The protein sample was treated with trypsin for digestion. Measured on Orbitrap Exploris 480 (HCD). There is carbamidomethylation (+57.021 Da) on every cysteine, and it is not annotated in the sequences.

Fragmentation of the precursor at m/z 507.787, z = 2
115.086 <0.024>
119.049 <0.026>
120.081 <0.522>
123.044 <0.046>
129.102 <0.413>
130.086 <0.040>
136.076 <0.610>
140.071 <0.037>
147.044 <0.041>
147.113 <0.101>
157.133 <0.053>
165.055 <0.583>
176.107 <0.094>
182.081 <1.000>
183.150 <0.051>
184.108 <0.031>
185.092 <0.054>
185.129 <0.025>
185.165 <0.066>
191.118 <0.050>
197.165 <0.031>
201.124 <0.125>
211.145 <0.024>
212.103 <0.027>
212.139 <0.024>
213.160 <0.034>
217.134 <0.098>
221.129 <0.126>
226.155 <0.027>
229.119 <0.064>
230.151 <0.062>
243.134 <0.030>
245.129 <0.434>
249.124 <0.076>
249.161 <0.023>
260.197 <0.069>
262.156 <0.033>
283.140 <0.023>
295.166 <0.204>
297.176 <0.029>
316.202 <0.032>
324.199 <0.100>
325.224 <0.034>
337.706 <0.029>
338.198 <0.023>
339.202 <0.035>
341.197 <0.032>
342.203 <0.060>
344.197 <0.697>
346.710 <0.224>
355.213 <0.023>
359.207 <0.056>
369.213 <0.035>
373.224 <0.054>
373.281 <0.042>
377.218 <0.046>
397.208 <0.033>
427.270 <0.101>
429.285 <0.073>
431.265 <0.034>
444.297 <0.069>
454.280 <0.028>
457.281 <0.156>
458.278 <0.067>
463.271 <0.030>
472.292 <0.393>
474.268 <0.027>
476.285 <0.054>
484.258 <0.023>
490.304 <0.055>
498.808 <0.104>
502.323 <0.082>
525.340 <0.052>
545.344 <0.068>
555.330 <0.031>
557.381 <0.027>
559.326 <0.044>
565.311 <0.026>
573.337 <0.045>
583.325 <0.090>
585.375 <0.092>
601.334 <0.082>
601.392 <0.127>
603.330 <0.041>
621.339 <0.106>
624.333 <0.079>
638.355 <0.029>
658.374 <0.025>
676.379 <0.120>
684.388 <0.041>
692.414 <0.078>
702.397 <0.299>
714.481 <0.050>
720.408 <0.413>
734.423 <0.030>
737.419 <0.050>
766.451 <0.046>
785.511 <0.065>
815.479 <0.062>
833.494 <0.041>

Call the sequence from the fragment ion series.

Precursor m/z = 507.787, charge = 2+, neutral mass = 1013.559 Da.

The y-ion series, read from the C-terminus, with a start of 19.018 (water plus a proton):
y1 182.081: +163.063 = Y
y2 295.166: +113.085 = L/I
y ion 638.355: +343.189 = a gap, not read here
y ion 766.451: +128.096 = K
From the final y ion to the full peptide (MH+): 248.12 = possibly F + T

From the N-terminus, the b series, with one proton (1.007) as its origin:
b2 249.124: +248.117 = possibly F + T
b3 377.218: +128.094 = K
b4 474.268: +97.050 = P
b5 621.339: +147.071 = F
b6 720.408: +99.069 = V
b7 833.494: +113.086 = L/I
Taking water and the last b ion from MH+ leaves 163.06 = Y

So far the sequence reads [gap 248.117]KPFVLY, with masses in place of the unread parts. I and L are not distinguished.

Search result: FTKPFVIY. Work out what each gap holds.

FT accounts for the 248.117 gap (calc. 248.116).
Whole peptide: calculated 1013.559 Da, measured 1013.559.

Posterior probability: 98%
Assigned peaks: 120.081 Imm-F, 136.076 Imm-Y, 182.081 y1, 221.129 a2, 249.124 b2, 295.166 y2, 344.197 internal PFV, 359.207 b3-H2O, 373.224 internal KPF, 377.218 b3, 457.281 internal PFVI, 472.292 internal KPFV, 474.268 b4, 603.330 b5-H2O, 621.339 b5, 638.355 y5, 692.414 a6, 702.397 b6-H2O, 720.408 b6, 766.451 y6, 815.479 b7-H2O, 833.494 b7